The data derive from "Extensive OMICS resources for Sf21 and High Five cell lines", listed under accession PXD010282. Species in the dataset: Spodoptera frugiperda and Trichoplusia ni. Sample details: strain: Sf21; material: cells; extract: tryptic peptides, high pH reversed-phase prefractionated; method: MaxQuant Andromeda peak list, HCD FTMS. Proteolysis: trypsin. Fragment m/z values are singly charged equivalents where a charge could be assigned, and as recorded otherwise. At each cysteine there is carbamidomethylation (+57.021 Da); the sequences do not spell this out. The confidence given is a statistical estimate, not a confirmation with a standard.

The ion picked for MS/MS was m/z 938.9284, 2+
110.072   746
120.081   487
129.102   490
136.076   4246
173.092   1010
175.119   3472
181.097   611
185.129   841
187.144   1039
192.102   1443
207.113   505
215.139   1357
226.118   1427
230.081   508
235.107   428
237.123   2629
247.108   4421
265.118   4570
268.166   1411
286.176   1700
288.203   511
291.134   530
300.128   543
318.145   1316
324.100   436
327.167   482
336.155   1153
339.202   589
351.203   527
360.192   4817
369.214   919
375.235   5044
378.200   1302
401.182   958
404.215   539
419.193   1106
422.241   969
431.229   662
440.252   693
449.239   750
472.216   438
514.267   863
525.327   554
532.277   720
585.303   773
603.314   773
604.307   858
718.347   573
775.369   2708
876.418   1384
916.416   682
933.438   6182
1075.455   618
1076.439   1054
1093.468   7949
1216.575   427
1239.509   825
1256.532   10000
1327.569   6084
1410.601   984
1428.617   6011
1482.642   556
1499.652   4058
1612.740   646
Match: YTIATAYCGTGNNDSIR
Conf.: 99%
Modified residues: only the fixed ones
Elemental formula: C78H121N23O29S
Monoisotopic mass: 1875.8421 Da
Precursor mass error: +0.1 ppm
Intensity explained: 85%
Backbone bonds with an ion: 14 of 16
Organism: Spodoptera frugiperda
Residues the ladder does not order: Y1-T2, N13-D14
Matched peaks: 136.076 (imm. Y), 173.092 (internal-AT), 175.119 (y1), 185.129 (internal-IA), 187.144 (internal-TI-CO), 207.113 (internal-AY-CO), 215.139 (internal-TI), 235.107 (internal-AY), 237.123 (a2), 247.108 (b2-H2O), 265.118 (b2), 268.166 (internal-TIA-H2O), 286.176 (internal-TIA), 288.203 (y2), 318.145 (internal-TAY-H2O), 324.100 (internal-YC), 336.155 (internal-TAY), 360.192 (b3-H2O), 375.235 (y3), 378.200 (b3), 431.229 (b4-H2O), 449.239 (b4), 532.277 (b5-H2O), 603.314 (b6-H2O), 604.307 (y5), 718.347 (y6), 775.369 (y7), 876.418 (y8), 916.416 (y9-NH3), 933.438 (y9), 1075.455 (y10-H2O), 1076.439 (y10-NH3), 1093.468 (y10), 1239.509 (y11-NH3), 1256.532 (y11), 1327.569 (y12), 1410.601 (y13-H2O), 1428.617 (y13), 1499.652 (y14), 1612.740 (y15)